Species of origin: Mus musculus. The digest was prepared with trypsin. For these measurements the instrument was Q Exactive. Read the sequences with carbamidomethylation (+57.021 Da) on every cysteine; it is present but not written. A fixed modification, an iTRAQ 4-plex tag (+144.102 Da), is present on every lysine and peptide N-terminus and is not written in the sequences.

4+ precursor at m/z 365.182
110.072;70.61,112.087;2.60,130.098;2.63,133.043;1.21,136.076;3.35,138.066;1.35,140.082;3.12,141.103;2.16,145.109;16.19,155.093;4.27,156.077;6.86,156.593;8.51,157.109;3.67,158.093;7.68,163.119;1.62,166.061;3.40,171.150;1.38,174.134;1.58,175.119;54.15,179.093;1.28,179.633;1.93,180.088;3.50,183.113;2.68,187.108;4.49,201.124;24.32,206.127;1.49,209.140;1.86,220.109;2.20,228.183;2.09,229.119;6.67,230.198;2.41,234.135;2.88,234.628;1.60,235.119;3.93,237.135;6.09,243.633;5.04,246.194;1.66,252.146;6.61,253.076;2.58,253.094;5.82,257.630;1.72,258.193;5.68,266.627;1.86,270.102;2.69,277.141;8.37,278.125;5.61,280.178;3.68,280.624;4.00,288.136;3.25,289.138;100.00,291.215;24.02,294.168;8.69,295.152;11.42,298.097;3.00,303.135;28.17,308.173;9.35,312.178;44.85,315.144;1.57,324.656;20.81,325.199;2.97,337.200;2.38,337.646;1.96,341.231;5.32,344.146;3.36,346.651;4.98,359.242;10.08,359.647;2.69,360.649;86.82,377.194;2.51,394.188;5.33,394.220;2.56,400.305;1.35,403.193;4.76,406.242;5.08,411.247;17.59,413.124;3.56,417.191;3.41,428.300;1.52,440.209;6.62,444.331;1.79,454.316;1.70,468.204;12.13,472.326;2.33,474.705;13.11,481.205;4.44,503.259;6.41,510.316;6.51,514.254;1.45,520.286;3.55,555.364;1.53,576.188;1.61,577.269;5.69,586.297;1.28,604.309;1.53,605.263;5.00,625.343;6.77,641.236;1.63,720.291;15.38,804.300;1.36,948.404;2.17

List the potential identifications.
YCHDLDVVHR
Match probability: 99%

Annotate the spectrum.
y1 = 175.119, y2 = 312.178, y2^2+ = 156.593, y3 = 411.247, y3^2+ = 206.127, y4 = 510.316, y5 = 625.343, b1 = 308.173, b2 = 468.204, b3 = 605.263, b3^2+ = 303.135, b4 = 720.291, b4^2+ = 360.649, b5^2+ = 417.191, b6 = 948.404, b6^2+ = 474.705, y1-H2O = 157.109, y1-NH3 = 158.093, y2-H2O = 294.168, y2-NH3 = 295.152, y3-NH3 = 394.220, a1 = 280.178, a2 = 440.209, a3 = 577.269, int(DL-CO) = 201.124, int(VH-CO) = 209.140, int(DL) = 229.119, int(VH) = 237.135, int(HD) = 253.094, int(CH-CO) = 270.102, int(CH) = 298.097, int(DLD) = 344.146, int(CHD) = 413.124, int(HDLD) = 481.205, imm H = 110.072, imm R-NH3 = 112.087, imm C(cam) = 133.043, imm Y = 136.076, tag ion = 145.109

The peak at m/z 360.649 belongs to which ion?
That peak, m/z 360.649, is b4^2+: the first 4 residues (YCHD), charge 2+.

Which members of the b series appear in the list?
b1, b2, b3, b4, b5 and b6.